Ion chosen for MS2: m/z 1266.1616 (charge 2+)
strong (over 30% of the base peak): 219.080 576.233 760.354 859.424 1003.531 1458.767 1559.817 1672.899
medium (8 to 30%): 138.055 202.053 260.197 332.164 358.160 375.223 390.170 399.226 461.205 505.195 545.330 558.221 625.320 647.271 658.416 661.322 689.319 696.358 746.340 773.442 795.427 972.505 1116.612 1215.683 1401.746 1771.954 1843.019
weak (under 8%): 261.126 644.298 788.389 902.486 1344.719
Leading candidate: AM[+15.9949]LEDIAVLTGGEVITEDLGLDLK (99%)
PTMs: oxidation on M2
Calculated monoisotopic mass: 2530.3088 Da
Precursor mass error: -0.1 ppm
Matched intensity: 92%
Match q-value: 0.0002
From protein: Chaperonin GroEL (groEL, P28598)
Residues: 285-308
Protein's organism: Bacillus subtilis
Ion assignments: b2 (219.08), y2 (260.20), int(M[+15.9949]L) (261.13), b3 (332.16), int(LED) (358.16), y3 (375.22), int(M[+15.9949]LE) (390.17), int(DIAV) (399.23), b4 (461.21), int(M[+15.9949]LED) (505.20), y5 (545.33), b5-H2O (558.22), b5 (576.23), b6-CH4SO (625.32), y6 (658.42), a6 (661.32), b6 (689.32), b7-CH4SO (696.36), b7 (760.35), y7 (773.44), b8-CH4SO (795.43), b8 (859.42), y8 (902.49), b9 (972.51), y9 (1003.53), y10 (1116.61), y11 (1215.68), y12 (1344.72), y13 (1401.75), y14 (1458.77), y15 (1559.82), y16 (1672.90), y17 (1771.95), y18 (1843.02)

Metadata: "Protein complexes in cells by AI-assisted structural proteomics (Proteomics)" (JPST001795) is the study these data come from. Sample origin: Bacillus subtilis subsp. subtilis str. 168. The sample: strain: 168. The sample was digested using trypsin. Analysis was carried out on Q Exactive.